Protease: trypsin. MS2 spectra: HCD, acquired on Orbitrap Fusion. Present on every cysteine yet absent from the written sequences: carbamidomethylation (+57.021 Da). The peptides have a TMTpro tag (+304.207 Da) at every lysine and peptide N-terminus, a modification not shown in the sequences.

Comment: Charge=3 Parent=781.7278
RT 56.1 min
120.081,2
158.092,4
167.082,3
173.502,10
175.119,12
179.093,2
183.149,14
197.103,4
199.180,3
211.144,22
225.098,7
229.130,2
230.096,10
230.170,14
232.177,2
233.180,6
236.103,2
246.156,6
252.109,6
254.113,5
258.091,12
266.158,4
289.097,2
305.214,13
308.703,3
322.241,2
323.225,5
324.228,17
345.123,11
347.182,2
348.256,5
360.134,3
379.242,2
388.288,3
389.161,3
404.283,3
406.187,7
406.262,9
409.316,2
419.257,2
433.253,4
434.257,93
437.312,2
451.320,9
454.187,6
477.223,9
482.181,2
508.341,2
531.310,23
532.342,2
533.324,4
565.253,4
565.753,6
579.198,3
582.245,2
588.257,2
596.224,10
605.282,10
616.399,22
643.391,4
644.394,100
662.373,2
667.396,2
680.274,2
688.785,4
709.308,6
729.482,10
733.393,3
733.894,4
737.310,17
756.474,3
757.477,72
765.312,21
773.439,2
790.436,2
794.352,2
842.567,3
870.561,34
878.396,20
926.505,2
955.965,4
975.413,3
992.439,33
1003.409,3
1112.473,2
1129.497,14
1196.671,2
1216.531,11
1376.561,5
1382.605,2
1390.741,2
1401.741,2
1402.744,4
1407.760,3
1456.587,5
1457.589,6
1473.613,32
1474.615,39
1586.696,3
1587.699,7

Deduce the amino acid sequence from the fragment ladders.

The precursor appears at m/z 781.7278 with charge 3+; its neutral mass is 2342.162 Da.

y ladder as read from the C-terminus, with water plus a proton (19.018) as the base:
y1 175.119: +156.101 = R
y2 246.156: +71.037 = A
y3 406.187: +160.031 = C(+57.02)
y4 477.223: +71.036 = A
y5 605.282: +128.059 = Q
y6 765.312: +160.030 = C(+57.02)
y7 878.396: +113.084 = L/I
y8 992.439: +114.043 = N
y9 1129.497: +137.058 = H
y10 1216.531: +87.034 = S
y11 1376.561: +160.030 = C(+57.02)
y12 1473.613: +97.052 = P
y13 1586.696: +113.083 = L/I
Difference between MH+ and the last y ion: 756.47 = residues left unassigned

From the N-terminus, the b series, with one proton (1.007) as its origin:
b1 434.257: +433.250 = E with the terminal +304.21
b2 531.310: +97.053 = P
b3 644.394: +113.084 = L/I
b4 757.477: +113.083 = L/I
b5 870.561: +113.084 = L/I

Matched peptide: EPIILPCSHNLCQACAR. Calculated mass: 2342.162 Da. Caveat: nothing in these steps tells L from I.

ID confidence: 99%
Fragment matches:
158.092 → y1-NH3
175.119 → y1
183.149 → int(PI-CO)
197.103 → int(SH-CO)
211.144 → int(PI)
225.098 → int(SH)
229.130 → y2-NH3
230.096 → int(PC-CO)
246.156 → y2
252.109 → int(HN)
258.091 → int(PC)
289.097 → int(CQ)
305.214 → intact tag
324.228 → int(PII)
345.123 → int(PCS)
360.134 → int(CQA)
389.161 → y3-NH3
406.187 → y3
406.262 → a1
434.257 → b1
437.312 → int(PIIL)
477.223 → y4
482.181 → int(PCSH)
531.310 → b2
565.253 → y9 2+
588.257 → y5-NH3
596.224 → int(PCSHN)
605.282 → y5
616.399 → a3
644.394 → b3
680.274 → y11-NH3 2+
688.785 → y11 2+
709.308 → int(PCSHNL)
729.482 → a4
733.393 → b10 2+
733.894 → b10 2+ iso1
737.310 → y12 2+
757.477 → b4
765.312 → y6
842.567 → a5
870.561 → b5
878.396 → y7
975.413 → y8-NH3
992.439 → y8
1112.473 → y9-NH3
1129.497 → y9
1196.671 → b8-H2O
1216.531 → y10
1376.561 → y11
1456.587 → y12-NH3
1457.589 → y12-NH3 iso1
1473.613 → y12
1474.615 → y12 iso1
1586.696 → y13